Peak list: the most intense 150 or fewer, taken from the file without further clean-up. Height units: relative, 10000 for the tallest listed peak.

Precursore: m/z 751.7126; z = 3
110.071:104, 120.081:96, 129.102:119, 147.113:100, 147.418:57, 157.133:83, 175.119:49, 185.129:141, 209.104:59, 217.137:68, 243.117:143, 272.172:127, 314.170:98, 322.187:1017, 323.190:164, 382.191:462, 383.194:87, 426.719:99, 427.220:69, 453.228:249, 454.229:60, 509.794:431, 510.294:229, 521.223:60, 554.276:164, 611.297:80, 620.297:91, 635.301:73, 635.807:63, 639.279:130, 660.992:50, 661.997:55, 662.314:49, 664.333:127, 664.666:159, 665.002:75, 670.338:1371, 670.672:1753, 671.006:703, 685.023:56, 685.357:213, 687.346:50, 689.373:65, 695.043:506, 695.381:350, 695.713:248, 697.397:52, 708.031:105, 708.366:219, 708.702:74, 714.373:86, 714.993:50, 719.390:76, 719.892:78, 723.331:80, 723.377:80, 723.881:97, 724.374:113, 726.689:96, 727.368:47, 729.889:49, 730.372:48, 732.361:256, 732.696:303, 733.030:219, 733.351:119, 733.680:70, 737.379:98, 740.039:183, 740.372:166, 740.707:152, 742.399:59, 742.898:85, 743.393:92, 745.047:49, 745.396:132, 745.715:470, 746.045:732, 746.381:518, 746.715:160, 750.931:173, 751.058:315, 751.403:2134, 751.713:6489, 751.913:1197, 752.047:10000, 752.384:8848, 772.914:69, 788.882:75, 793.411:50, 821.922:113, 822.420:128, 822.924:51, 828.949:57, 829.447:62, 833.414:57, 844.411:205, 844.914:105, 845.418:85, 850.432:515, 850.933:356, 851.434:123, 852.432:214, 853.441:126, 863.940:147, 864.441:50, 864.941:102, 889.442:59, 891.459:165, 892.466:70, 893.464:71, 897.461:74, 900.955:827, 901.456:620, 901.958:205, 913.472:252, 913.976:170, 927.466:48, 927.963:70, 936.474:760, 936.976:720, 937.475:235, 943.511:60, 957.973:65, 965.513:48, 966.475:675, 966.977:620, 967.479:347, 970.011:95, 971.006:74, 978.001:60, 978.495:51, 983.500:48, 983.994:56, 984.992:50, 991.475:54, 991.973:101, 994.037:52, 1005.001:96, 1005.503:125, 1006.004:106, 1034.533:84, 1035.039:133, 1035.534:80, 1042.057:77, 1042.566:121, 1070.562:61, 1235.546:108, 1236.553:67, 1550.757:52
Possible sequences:
1. MLHATGGTGFFDARALAVDFR	almost certain, 99%
Modifications: none
Error: -0.0 ppm
Matched intensity: 76%
Measured neutral mass: 2252.116 Da
Order taken from the database: T8-G9, F10-D12, A13-D19
Peaks accounted for:
H immonium	110.071
F immonium	120.081
int. AL-28	157.133
y1	175.119
int. AL	185.129
int. HA	209.104
a2	217.137
y2	322.187
y2 M+1	323.190
b3	382.191
b3 M+1	383.194
b4	453.228
b4 M+1	454.229
y9^2	509.794
y9^2 M+1	510.294
b5	554.276
b6	611.297
y19^3	670.338
y19^3 M+1	670.672
y19^3 M+2	671.006
y20^3	708.031
y20^3 M+1	708.366
y20^3 M+2	708.702
y12^2	714.373
b14-17^2	723.331
precursor-18^3	745.715
precursor-18^3 M+1	746.045
precursor-18^3 M+2	746.381
precursor-18^3 M+3	746.715
precursor^3	751.713
precursor^3 M+1	752.047
precursor^3 M+2	752.384
y14^2	793.411
y15^2	821.922
y15^2 M+1	822.420
y15^2 M+2	822.924
y16^2	850.432
y16^2 M+1	850.933
y16^2 M+2	851.434
y17^2	900.955
y17^2 M+1	901.456
y17^2 M+2	901.958
y18-17^2	927.963
y18^2	936.474
y18^2 M+1	936.976
y18^2 M+2	937.475
b19^2	966.475
b19^2 M+1	966.977
b19^2 M+2	967.479
y19^2	1005.001
y19^2 M+1	1005.503
y19^2 M+2	1006.004
b12	1235.546
b12 M+1	1236.553

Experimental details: Sample conditions: run type: standard. Note that fragmentation was by HCD. These are synthetic peptides, not a digest.